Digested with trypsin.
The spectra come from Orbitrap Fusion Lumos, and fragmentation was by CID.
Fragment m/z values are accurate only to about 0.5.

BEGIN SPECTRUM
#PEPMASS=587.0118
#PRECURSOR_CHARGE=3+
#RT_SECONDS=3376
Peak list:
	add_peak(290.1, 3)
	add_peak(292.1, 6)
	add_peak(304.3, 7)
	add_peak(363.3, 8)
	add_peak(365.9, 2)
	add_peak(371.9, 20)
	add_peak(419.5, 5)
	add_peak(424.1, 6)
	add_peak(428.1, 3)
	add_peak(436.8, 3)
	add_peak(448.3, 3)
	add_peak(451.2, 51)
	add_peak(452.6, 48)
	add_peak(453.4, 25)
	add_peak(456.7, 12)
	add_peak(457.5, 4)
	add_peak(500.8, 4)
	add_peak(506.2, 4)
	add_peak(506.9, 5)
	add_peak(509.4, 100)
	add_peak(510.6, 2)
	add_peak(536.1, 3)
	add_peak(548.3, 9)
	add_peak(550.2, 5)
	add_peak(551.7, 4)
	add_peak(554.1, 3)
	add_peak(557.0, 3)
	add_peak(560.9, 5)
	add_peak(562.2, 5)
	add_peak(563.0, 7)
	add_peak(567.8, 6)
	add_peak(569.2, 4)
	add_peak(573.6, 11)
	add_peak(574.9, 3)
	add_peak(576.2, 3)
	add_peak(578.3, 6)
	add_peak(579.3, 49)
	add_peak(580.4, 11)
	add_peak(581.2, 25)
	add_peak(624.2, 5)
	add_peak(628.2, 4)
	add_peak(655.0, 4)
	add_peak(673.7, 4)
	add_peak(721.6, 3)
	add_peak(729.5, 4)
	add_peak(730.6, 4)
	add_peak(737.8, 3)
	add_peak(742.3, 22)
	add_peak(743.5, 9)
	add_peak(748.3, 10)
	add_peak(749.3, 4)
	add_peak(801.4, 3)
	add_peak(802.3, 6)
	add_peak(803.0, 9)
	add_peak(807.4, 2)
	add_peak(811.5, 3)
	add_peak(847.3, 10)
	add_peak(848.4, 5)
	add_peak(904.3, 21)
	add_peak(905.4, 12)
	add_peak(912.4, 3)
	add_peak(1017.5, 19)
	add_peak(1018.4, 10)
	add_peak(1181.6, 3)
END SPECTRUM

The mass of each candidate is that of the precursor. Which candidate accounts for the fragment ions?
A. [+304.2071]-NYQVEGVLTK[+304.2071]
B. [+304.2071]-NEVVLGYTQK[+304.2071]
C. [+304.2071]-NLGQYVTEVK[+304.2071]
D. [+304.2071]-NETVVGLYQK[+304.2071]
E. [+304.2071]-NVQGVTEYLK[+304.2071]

Candidate D: [+304.2071]-NETVVGLYQK[+304.2071].

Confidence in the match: 99%
Marked peaks: 290.1: y2^2 | 371.9: y3^2 | 424.1: b5^2 | 451.2: y1 | 452.6: b6^2 | 456.7: y5^2 | 506.2: y6^2 | 509.4: b7^2 | 548.3: b2 | 579.3: y2 | 580.4: y2 iso1 | 581.2: prec-H2O^3 | 742.3: y3 | 743.5: y3 iso1 | 748.3: b4 | 749.3: b4 iso1 | 847.3: b5 | 848.4: b5 iso1 | 904.3: b6 | 905.4: b6 iso1 | 912.4: y5 | 1017.5: b7 | 1018.4: b7 iso1